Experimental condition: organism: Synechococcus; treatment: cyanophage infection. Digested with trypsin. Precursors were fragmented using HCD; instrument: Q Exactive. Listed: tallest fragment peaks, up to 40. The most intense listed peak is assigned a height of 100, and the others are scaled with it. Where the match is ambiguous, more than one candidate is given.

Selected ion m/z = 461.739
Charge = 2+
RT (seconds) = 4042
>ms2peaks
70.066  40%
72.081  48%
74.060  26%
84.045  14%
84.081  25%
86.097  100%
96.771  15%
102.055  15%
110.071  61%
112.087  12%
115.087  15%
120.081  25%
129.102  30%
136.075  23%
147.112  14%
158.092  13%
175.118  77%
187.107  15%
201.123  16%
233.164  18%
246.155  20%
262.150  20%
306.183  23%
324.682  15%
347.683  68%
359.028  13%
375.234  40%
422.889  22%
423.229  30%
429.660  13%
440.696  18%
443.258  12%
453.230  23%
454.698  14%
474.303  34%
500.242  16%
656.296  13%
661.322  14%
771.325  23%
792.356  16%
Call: EVRDTFR, 0.70
Ion assignments: 72.081 [imm V], 74.060 [imm T], 84.045 [imm E-H2O], 102.055 [a1], 112.087 [imm R-NH3], 120.081 [imm F], 158.092 [y1-NH3], 175.118 [y1], 201.123 [a2], 347.683 [y5^2], 423.229 [y3], 453.230 [precursor-NH3^2], 500.242 [b4]